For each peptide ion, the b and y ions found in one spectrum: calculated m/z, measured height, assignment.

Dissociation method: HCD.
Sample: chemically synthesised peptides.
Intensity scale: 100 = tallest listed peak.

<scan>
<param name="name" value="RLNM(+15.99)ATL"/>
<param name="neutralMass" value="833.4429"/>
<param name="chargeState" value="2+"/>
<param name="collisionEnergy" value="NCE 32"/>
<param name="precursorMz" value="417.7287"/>
<ions>
<p mz="384.235" intensity="100" ann="b3"/>
<p mz="266.139" intensity="70" ann="b4^2+"/>
<p mz="531.271" intensity="69" ann="b4"/>
<p mz="602.308" intensity="48" ann="b5"/>
<p mz="132.102" intensity="45" ann="y1"/>
<p mz="233.150" intensity="27" ann="y2"/>
<p mz="703.356" intensity="25" ann="b6"/>
<p mz="352.181" intensity="18" ann="b6^2+"/>
<p mz="270.192" intensity="9" ann="b2"/>
</ions>
</scan>

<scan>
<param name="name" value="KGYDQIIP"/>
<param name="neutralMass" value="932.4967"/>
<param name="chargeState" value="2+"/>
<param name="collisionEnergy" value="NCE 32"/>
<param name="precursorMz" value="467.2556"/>
<ions>
<p mz="116.071" intensity="100" ann="y1"/>
<p mz="705.357" intensity="63" ann="b6"/>
<p mz="592.273" intensity="31" ann="b5"/>
<p mz="818.441" intensity="17" ann="b7"/>
<p mz="464.214" intensity="7" ann="b4"/>
<p mz="229.155" intensity="6" ann="y2"/>
<p mz="349.187" intensity="4" ann="b3"/>
<p mz="296.640" intensity="3" ann="b5^2+"/>
</ions>
</scan>

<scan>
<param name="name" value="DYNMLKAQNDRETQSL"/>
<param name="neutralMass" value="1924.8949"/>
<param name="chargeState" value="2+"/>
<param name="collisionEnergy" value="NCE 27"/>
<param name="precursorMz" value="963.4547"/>
<ions>
<p mz="393.140" intensity="100" ann="b3"/>
<p mz="1161.549" intensity="88" ann="y10"/>
<p mz="524.181" intensity="62" ann="b4"/>
<p mz="905.941" intensity="62" ann="y15^2+"/>
<p mz="1289.644" intensity="50" ann="y11"/>
<p mz="637.265" intensity="38" ann="b5"/>
<p mz="854.391" intensity="38" ann="b14^2+"/>
<p mz="897.907" intensity="38" ann="b15^2+"/>
<p mz="1090.512" intensity="38" ann="y9"/>
<p mz="645.326" intensity="25" ann="y11^2+"/>
<p mz="733.384" intensity="25" ann="y6"/>
<p mz="824.410" intensity="25" ann="y14^2+"/>
<p mz="836.397" intensity="25" ann="b7"/>
<p mz="962.454" intensity="25" ann="y8"/>
<p mz="964.456" intensity="12" ann="b8"/>
</ions>
</scan>

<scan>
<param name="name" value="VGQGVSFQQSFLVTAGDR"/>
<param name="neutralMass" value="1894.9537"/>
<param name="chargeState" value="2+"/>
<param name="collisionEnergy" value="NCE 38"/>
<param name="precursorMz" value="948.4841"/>
<ions>
<p mz="175.119" intensity="100" ann="y1"/>
<p mz="519.252" intensity="97" ann="y5"/>
<p mz="965.505" intensity="93" ann="y9"/>
<p mz="1455.723" intensity="87" ann="y13"/>
<p mz="1093.564" intensity="67" ann="y10"/>
<p mz="1221.622" intensity="60" ann="y11"/>
<p mz="618.321" intensity="54" ann="y6"/>
<p mz="342.177" intensity="47" ann="b4"/>
<p mz="731.405" intensity="46" ann="y7"/>
<p mz="878.473" intensity="43" ann="y8"/>
<p mz="1368.691" intensity="42" ann="y12"/>
<p mz="418.204" intensity="40" ann="y4"/>
<p mz="285.156" intensity="37" ann="b3"/>
<p mz="347.167" intensity="35" ann="y3"/>
<p mz="157.097" intensity="26" ann="b2"/>
<p mz="1611.812" intensity="8" ann="y15"/>
<p mz="483.256" intensity="4" ann="y9^2+"/>
<p mz="1554.791" intensity="4" ann="y14"/>
<p mz="441.246" intensity="3" ann="b5"/>
</ions>
</scan>

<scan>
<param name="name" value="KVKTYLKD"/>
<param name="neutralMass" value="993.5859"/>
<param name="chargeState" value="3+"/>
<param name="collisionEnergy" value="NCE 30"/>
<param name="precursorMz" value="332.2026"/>
<ions>
<p mz="262.140" intensity="100" ann="y2"/>
<p mz="375.224" intensity="57" ann="y3"/>
<p mz="134.045" intensity="48" ann="y1"/>
<p mz="228.171" intensity="35" ann="b2"/>
<p mz="639.335" intensity="35" ann="y5"/>
<p mz="384.219" intensity="26" ann="y6^2+"/>
<p mz="538.287" intensity="22" ann="y4"/>
<p mz="433.753" intensity="17" ann="y7^2+"/>
<p mz="767.430" intensity="13" ann="y6"/>
<p mz="367.234" intensity="4" ann="b6^2+"/>
</ions>
</scan>

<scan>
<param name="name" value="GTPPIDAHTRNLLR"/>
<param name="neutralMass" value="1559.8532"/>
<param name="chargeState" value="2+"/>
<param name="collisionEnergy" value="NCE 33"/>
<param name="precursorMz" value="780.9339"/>
<ions>
<p mz="490.791" intensity="100" ann="y8^2+"/>
<p mz="701.899" intensity="61" ann="y12^2+"/>
<p mz="175.119" intensity="30" ann="y1"/>
<p mz="693.878" intensity="24" ann="b13^2+"/>
<p mz="1386.749" intensity="7" ann="b13"/>
<p mz="455.272" intensity="4" ann="y7^2+"/>
<p mz="515.330" intensity="4" ann="y4"/>
<p mz="653.373" intensity="4" ann="y11^2+"/>
<p mz="980.575" intensity="3" ann="y8"/>
<p mz="1305.739" intensity="3" ann="y11"/>
<p mz="288.203" intensity="2" ann="y2"/>
<p mz="466.266" intensity="2" ann="b5"/>
<p mz="548.305" intensity="2" ann="y9^2+"/>
<p mz="909.538" intensity="2" ann="y7"/>
<p mz="1095.602" intensity="2" ann="y9"/>
<p mz="159.076" intensity="1" ann="b2"/>
<p mz="256.129" intensity="1" ann="b3"/>
<p mz="353.182" intensity="1" ann="b4"/>
<p mz="401.287" intensity="1" ann="y3"/>
</ions>
</scan>

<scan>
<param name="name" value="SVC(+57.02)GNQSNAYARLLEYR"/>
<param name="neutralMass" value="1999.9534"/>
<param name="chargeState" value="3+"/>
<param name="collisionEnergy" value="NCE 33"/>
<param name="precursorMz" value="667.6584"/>
<ions>
<p mz="907.934" intensity="100" ann="y15^2+"/>
<p mz="827.918" intensity="67" ann="y14^2+"/>
<p mz="678.357" intensity="30" ann="y11^2+"/>
<p mz="338.182" intensity="25" ann="y2"/>
<p mz="799.408" intensity="20" ann="y13^2+"/>
<p mz="742.386" intensity="19" ann="y12^2+"/>
<p mz="187.108" intensity="11" ann="b2"/>
<p mz="634.841" intensity="9" ann="y10^2+"/>
<p mz="175.119" intensity="7" ann="y1"/>
<p mz="577.819" intensity="6" ann="y9^2+"/>
<p mz="460.769" intensity="4" ann="y7^2+"/>
<p mz="542.301" intensity="4" ann="y8^2+"/>
<p mz="347.138" intensity="3" ann="b3"/>
<p mz="467.225" intensity="2" ann="y3"/>
<p mz="580.309" intensity="2" ann="y4"/>
<p mz="693.393" intensity="2" ann="y5"/>
</ions>
</scan>

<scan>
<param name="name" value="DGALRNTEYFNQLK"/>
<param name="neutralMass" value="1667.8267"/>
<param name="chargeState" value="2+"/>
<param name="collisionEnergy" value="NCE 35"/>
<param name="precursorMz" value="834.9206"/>
<ions>
<p mz="857.411" intensity="100" ann="b8"/>
<p mz="147.113" intensity="92" ann="y1"/>
<p mz="1020.474" intensity="88" ann="b9"/>
<p mz="260.197" intensity="63" ann="y2"/>
<p mz="1167.543" intensity="58" ann="b10"/>
<p mz="1281.586" intensity="43" ann="b11"/>
<p mz="777.407" intensity="40" ann="y13^2+"/>
<p mz="244.093" intensity="26" ann="b3"/>
<p mz="502.298" intensity="19" ann="y4"/>
<p mz="705.326" intensity="19" ann="b12^2+"/>
<p mz="510.741" intensity="17" ann="b9^2+"/>
<p mz="513.278" intensity="17" ann="b5"/>
<p mz="173.056" intensity="16" ann="b2"/>
<p mz="1409.644" intensity="16" ann="b12"/>
<p mz="388.255" intensity="15" ann="y3"/>
<p mz="649.367" intensity="15" ann="y5"/>
<p mz="627.321" intensity="14" ann="b6"/>
<p mz="728.369" intensity="14" ann="b7"/>
<p mz="812.430" intensity="11" ann="y6"/>
<p mz="429.209" intensity="10" ann="b8^2+"/>
<p mz="641.297" intensity="9" ann="b11^2+"/>
<p mz="584.275" intensity="8" ann="b10^2+"/>
<p mz="1156.563" intensity="7" ann="y9"/>
<p mz="357.177" intensity="5" ann="b4"/>
<p mz="941.473" intensity="4" ann="y7"/>
</ions>
</scan>